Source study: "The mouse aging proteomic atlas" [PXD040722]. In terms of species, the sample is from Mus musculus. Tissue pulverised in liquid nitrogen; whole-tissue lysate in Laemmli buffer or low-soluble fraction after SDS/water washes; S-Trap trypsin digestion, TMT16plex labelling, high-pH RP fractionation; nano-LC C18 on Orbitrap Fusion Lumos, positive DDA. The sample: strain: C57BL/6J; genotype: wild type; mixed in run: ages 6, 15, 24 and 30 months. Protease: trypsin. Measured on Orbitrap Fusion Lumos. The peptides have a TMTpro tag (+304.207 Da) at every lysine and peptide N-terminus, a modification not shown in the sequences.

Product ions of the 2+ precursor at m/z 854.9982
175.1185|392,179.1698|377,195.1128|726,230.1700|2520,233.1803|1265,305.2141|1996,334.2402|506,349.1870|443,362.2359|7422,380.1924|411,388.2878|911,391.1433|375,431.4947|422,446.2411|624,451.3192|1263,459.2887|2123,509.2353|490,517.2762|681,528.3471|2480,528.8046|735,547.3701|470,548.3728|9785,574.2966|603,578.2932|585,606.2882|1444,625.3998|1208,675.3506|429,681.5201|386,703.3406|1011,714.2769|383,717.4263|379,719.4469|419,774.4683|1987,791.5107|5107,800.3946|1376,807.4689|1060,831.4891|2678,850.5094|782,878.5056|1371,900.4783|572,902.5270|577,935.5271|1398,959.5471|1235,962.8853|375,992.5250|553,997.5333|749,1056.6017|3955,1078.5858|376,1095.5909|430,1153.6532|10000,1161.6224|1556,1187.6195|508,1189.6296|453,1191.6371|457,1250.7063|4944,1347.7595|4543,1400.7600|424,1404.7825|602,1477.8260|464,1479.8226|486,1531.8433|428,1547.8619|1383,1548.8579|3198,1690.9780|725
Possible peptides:
* GPPPPGAGPEPK (99%)
Mods: only the fixed ones
Monoisotopic mass: 1707.9805 Da
Mass error: +0.8 ppm
Matched intensity: 67%
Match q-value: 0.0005
Protein's organism: Mus musculus
Precursor neutral mass: 1707.982 Da
Peptide ends: one end was not made by the enzyme
Order taken from the database: P9-E10
Peaks accounted for: int PP 195.11; tag ion 305.21; a1 334.24; int PPPG 349.19; b1 362.24; int PPGAG 380.19; int PPPPG 446.24; y1 451.32; b2 459.29; int PGAGPE 509.24; int PPPPGA 517.28; a3 528.35; y8^2+ 528.80; y2 548.37; y4 774.47; b6 807.47; y5 831.49; a7 850.51; b7 878.51; y6 902.53; b8 935.53; y7 959.55; y8 1056.60; y9 1153.65; b10 1161.62; y10 1250.71; y11 1347.76